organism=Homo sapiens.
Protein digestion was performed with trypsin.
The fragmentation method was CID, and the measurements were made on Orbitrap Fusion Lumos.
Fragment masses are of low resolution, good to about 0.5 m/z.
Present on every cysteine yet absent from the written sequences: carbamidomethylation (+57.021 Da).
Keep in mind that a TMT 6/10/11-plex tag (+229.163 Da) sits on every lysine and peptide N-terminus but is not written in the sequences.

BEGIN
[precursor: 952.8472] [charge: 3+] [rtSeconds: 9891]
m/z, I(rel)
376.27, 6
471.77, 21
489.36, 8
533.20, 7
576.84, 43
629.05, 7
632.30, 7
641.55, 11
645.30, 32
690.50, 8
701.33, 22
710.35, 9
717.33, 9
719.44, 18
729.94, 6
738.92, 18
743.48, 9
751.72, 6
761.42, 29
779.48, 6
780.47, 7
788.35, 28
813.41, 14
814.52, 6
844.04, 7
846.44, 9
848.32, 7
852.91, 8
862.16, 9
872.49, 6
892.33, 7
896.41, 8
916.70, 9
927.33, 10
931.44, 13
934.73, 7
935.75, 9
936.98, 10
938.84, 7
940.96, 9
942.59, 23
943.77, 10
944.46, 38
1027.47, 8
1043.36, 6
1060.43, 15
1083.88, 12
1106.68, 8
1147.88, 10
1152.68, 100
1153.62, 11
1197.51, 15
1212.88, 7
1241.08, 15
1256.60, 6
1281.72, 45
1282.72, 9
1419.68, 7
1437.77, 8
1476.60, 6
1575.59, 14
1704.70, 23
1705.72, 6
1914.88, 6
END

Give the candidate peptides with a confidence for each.
GSAAEPAMPNTYGVEPLPQEVLK, 99%

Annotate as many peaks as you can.
y1 376.27; y6^2+ 471.77; y2 489.36; y8^2+ 576.84; b11^2+ 629.05; y9^2+ 641.55; b5 645.30; b12-H2O^2+ 701.33; b12^2+ or y11-H2O^2+ 710.35; y4 717.33; y11^2+ 719.44; b13-H2O^2+ 729.94; b13^2+ 738.92; b14-H2O^2+ 779.48; b14^2+ 788.35; b7 813.41; b7 isotope 814.52; b15-H2O^2+ 844.04; b15^2+ 852.91; b16-H2O^2+ 892.33; y6 942.59; y6 isotope 943.77; b8 944.46; y18^2+ 1106.68; y8 1152.68; y8 isotope 1153.62; y20-H2O^2+ 1197.51; b22^2+ 1241.08; b11 1256.60; y9 1281.72; y9 isotope 1282.72; b12 1419.68; y11 1437.77; b13 1476.60; b14 1575.59; b15 1704.70; b15 isotope 1705.72; b17 1914.88

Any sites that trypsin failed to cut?
There are none.

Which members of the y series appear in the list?
y1, y2, y4, y6, y8, y9, y11 and y18.

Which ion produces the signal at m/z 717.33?
The peak at m/z 717.33 belongs to y4, i.e. the last 4 residues (EVLK), charge 1+.

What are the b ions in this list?
b5, b7, b8, b11, b12, b13, b14, b15, b17 and b22.